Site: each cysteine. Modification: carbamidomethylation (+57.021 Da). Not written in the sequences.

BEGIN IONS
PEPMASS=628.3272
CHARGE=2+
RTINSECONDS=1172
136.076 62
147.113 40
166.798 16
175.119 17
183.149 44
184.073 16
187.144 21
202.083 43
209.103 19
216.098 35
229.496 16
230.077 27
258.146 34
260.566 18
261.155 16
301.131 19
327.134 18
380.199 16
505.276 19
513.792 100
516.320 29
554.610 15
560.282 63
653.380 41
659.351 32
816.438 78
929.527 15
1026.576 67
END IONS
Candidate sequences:
1. NDPIYHLQQK (99%)
PTMs: none
Calculated mass: 1254.6357 Da
Precursor error: +3.3 ppm
Bond coverage: 6 of 9
Measured neutral mass: 1254.640 Da
Residues the ladder does not order: N1-D2, L7-Q9
Marked peaks:
- y1, 147.11
- y4, 516.32
- y5, 653.38
- y6, 816.44
- y7, 929.53
- y8, 1026.58
- y8²⁺, 513.79
- b2, 230.08
- b3, 327.13
- y2-NH3, 258.15
- y8-NH3²⁺, 505.28
- a2, 202.08
- int(YH), 301.13
- Y immonium, 136.08

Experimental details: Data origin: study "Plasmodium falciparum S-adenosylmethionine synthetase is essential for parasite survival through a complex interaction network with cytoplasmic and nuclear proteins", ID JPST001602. Sample details: organism: Plasmodium falciparum; strain: NF54; extract: streptavidin pull-down of biotinylated proteins; method: nanoLC-MS/MS Orbitrap Exploris 480 DDA positive mode. The protease used was trypsin. The peptide ions were fragmented by HCD.